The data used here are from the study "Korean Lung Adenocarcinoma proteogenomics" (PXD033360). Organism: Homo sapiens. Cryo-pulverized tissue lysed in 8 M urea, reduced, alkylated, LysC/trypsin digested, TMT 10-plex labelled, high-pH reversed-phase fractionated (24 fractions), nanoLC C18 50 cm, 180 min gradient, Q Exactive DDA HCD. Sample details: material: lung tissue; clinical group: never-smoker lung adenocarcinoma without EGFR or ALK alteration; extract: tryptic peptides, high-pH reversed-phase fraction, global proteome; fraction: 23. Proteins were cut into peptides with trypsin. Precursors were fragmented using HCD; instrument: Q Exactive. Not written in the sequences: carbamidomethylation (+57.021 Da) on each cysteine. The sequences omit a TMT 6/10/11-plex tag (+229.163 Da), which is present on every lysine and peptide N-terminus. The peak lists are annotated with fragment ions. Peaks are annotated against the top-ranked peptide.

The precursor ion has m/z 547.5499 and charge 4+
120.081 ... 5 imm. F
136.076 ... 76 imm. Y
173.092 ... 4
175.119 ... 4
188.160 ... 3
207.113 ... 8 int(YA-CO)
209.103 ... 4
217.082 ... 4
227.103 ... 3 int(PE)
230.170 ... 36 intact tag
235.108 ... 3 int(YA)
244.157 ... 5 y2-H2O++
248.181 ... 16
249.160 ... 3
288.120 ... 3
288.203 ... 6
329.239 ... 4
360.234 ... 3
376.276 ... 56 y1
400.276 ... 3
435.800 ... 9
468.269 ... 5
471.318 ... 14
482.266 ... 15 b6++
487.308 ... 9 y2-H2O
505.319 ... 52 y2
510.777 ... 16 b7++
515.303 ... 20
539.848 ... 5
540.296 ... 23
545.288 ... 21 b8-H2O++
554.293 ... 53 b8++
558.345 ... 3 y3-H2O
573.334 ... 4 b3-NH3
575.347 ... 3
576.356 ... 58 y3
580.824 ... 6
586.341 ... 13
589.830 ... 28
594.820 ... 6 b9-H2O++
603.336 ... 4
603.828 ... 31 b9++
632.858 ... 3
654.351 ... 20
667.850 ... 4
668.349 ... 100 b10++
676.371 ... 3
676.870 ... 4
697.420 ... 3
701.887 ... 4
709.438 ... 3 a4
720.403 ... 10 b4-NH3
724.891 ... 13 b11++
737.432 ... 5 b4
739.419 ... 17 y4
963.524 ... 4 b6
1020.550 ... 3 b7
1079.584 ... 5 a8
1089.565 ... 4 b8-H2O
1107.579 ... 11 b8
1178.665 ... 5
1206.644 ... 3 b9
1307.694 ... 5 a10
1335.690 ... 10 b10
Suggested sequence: RFGFPEGSVELYAEK
ID confidence: confident, 99%
Mass error: -3.3 ppm
Intensity explained: 74%
Stretches of unproven order: R1-F4, P5-E6